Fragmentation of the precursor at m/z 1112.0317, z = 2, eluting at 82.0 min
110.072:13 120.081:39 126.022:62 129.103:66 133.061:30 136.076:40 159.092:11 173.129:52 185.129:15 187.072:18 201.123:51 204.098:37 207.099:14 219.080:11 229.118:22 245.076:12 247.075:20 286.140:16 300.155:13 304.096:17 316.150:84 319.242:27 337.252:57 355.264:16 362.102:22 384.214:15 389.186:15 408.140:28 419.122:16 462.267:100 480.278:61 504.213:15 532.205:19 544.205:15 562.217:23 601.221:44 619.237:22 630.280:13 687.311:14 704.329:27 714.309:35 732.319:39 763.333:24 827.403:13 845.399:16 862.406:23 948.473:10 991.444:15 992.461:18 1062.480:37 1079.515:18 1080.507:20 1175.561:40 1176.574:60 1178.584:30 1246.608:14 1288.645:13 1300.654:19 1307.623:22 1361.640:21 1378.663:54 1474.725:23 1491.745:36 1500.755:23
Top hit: SLDMDGIIAEVRAQYEDIAN
Probability: 99%
Formula: C94H151N25O35S | Bonds covered: 12 of 19 | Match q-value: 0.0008 | Source protein: Keratin, type II cytoskeletal 8 (Krt8, P11679) | Observed mass: 2222.049 Da | Order not fixed by the main ion series: S1-L2, M4-D5, A13-I18
Ions assigned:
y1: 133.061
Y immonium: 136.076
a2: 173.129
internal-IA: 185.129
y2-NH3: 187.072
b2: 201.123
y2: 204.098
internal-DM-CO: 219.080
internal-LD: 229.118
internal-ED: 245.076
internal-DM: 247.075
internal-DGI: 286.140
y3-NH3: 300.155
internal-MDG: 304.096
b3: 316.150
internal-DMD: 362.102
internal-YED: 408.140
internal-DMDG: 419.122
b5-H2O: 544.205
b5: 562.217
b6-H2O: 601.221
b6: 619.237
a7: 704.329
b7-H2O: 714.309
b7: 732.319
b8-H2O: 827.403
b8: 845.399
y9-NH3: 1062.480
y9: 1079.515
y10: 1178.584
b12: 1300.654
y11: 1307.623
y12-NH3: 1361.640
y12: 1378.663
y13-NH3: 1474.725
y13: 1491.745

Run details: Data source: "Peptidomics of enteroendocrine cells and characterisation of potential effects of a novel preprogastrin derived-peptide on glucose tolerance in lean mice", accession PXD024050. The sample derives from Mus musculus. Peptides analyzed as is, no protease digest. Recorded on Q Exactive.